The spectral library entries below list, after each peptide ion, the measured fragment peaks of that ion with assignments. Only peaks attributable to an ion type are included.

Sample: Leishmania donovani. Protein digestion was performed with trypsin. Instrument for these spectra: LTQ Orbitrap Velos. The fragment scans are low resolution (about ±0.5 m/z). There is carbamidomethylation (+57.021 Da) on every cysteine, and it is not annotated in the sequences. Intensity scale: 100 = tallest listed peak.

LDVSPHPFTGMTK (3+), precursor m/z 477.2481
(201.08) 46 [a2]
(229.09) 100 [b2]
(310.20) 7 [b3-H2O]
(328.19) 11 [b3]
(391.37) 5 [y7^2+]
(397.30) 13 [b4-H2O]
(508.35) 27 [y9^2+]
(552.05) 20 [y10^2+]
(592.17) 18 [b11^2+ or y11-H2O^2+]
(601.57) 75 [y11^2+]
(781.43) 47 [y7]
Posterior probability: 99%

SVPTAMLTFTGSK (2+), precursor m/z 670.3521
(234.04) 9 [y2]
(291.15) 12 [y3]
(392.22) 23 [y4]
(478.23) 10 [y9^2+]
(539.34) 27 [y5]
(570.33) 8 [b6-NH3]
(577.36) 100 [y11^2+]
(587.40) 10 [b6]
(753.41) 23 [y7]
(783.45) 24 [b8-H2O]
(801.41) 11 [b8]
(884.42) 46 [y8]
(955.47) 8 [y9]
(1056.58) 10 [y10]
(1153.62) 63 [y11]
Posterior probability: 99%

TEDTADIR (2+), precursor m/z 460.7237
(175.11) 11 [y1]
(203.05) 32 [a2]
(231.08) 50 [b2]
(271.25) 5 [y2-NH3]
(288.13) 52 [y2]
(346.14) 15 [b3]
(474.36) 23 [y4]
(575.34) 17 [y5]
(615.31) 12 [b6-H2O]
(633.29) 20 [b6]
(672.35) 6 [y6-H2O]
(690.35) 100 [y6]
(728.25) 6 [b7-H2O]
Posterior probability: 98%

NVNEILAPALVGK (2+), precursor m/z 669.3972
(204.14) 2 [y2]
(214.05) 4 [b2]
(303.17) 4 [y3]
(311.23) 2 [b3-NH3]
(416.31) 6 [y4]
(440.20) 6 [b4-NH3]
(457.10) 22 [b4]
(470.40) 2 [y5-NH3]
(487.43) 2 [y5]
(542.28) 5 [a5]
(552.30) 2 [b5-H2O]
(553.29) 14 [b5-NH3]
(570.36) 27 [b5]
(584.41) 53 [y6]
(637.43) 2 [y7-H2O]
(638.39) 4 [y7-NH3]
(683.37) 22 [b6]
(737.43) 12 [b7-NH3]
(754.46) 12 [b7]
(755.49) 1 [b7 iso1]
(768.43) 100 [y8]
(881.52) 28 [y9]
(1010.62) 10 [y10]
(1035.46) 8 [b10]
(1117.65) 3 [b11-NH3]
(1124.59) 33 [y11]
(1134.61) 18 [b11]
Posterior probability: 99%